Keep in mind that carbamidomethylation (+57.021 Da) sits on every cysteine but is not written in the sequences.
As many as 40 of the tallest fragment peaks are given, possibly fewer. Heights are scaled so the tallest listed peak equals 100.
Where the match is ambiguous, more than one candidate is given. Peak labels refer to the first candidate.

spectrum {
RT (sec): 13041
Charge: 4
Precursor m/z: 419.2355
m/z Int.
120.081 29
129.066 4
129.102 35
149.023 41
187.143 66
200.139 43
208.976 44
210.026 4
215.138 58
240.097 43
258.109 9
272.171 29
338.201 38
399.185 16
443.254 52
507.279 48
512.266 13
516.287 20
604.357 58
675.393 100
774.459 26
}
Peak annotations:
272.171 → y2 +PR
604.357 → y5 +GFK
675.393 → y6 +A
338.201 → y6++
774.459 → y7 +V
516.287 → y9++ +EQ
215.138 → b2 +TL
443.254 → y8-NH3++
507.279 → y9-H2O++
399.185 → b4-H2O
512.266 → b5-H2O
187.143 → a2
129.066 → int AG
240.097 → int EQ-H2O
258.109 → int EQ
120.081 → immonium F
Best candidate: TLDSILEQVAGFKPR (confidence 0.90)
PTMs: none
Calculated mass: 1672.9148 Da
Error: -1.1 ppm
Organism: Pseudomonas putida
Precursor neutral mass: 1672.913 Da
Residues the ladder does not order: T1-L2, D3-L6, E7-Q8, G11-K13, P14-R15

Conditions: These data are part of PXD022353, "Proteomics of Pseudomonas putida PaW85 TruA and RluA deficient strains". Source species: Pseudomonas putida KT2440. Sample details: strain: PaW85 (KT2440 isogenic); material: whole cells; genotype: rluA deletion; medium: M9 glucose + casamino acids; time: mid-log phase. Protease used: trypsin. MS instrument: LTQ Orbitrap XL.